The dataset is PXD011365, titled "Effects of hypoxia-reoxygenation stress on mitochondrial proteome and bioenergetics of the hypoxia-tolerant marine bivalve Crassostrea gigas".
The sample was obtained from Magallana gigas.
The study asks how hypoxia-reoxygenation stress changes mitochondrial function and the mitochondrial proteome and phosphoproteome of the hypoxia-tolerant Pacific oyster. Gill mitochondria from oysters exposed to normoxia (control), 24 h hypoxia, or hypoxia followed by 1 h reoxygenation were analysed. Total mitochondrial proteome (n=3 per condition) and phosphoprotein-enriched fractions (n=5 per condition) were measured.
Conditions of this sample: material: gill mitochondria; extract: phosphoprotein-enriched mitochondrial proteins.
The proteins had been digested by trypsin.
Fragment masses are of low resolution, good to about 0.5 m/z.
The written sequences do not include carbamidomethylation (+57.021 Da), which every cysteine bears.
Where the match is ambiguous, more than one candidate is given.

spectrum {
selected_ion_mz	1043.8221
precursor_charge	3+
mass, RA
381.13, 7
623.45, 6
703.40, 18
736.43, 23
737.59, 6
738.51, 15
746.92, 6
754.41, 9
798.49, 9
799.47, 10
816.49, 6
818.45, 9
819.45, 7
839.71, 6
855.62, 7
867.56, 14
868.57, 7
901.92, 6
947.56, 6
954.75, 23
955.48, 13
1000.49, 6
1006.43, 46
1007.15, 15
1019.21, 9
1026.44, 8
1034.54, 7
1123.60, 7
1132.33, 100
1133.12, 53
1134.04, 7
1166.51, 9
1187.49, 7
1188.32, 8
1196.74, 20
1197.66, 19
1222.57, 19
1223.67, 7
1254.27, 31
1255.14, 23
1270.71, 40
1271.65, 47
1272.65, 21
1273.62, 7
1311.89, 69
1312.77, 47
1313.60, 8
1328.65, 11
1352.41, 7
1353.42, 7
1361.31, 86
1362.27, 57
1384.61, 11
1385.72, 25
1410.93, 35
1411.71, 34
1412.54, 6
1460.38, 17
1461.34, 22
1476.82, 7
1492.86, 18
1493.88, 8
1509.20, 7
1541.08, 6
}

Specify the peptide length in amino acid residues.
A total of 27 residues.

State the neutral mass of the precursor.
That works out to 3128.444 Da: (m/z − 1.00728) × 3.

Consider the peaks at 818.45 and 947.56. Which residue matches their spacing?
The distance between the peaks is 129.11, which fits the residue mass of glutamate (E), 129.04.

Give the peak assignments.
623.45 -> b6; 703.40 -> y6; 738.51 -> b7 or y12^2+; 754.41 -> b14^2+; 818.45 -> y7; 855.62 -> y14^2+; 867.56 -> b8; 868.57 -> b8 iso1; 947.56 -> y8; 954.75 -> y16^2+; 1006.43 -> y26^3+; 1019.21 -> y17^2+; 1034.54 -> y9; 1132.33 -> y19^2+; 1187.49 -> y20-18^2+; 1196.74 -> y20^2+; 1222.57 -> b11; 1223.67 -> b11 iso1; 1254.27 -> y21^2+; 1311.89 -> y22^2+; 1328.65 -> y11; 1361.31 -> y23^2+; 1410.93 -> y24^2+; 1460.38 -> y25^2+

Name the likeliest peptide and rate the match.
IPVVVDDEPEEPTSFFYMSEDALEKDK
Posterior probability: 99%

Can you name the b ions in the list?
b6, b8, b11 and b14.

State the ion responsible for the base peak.
The m/z 1132.33 peak is y19^2+, meaning the last 19 residues (PEEPTSFFYMSEDALEKDK), charge 2+.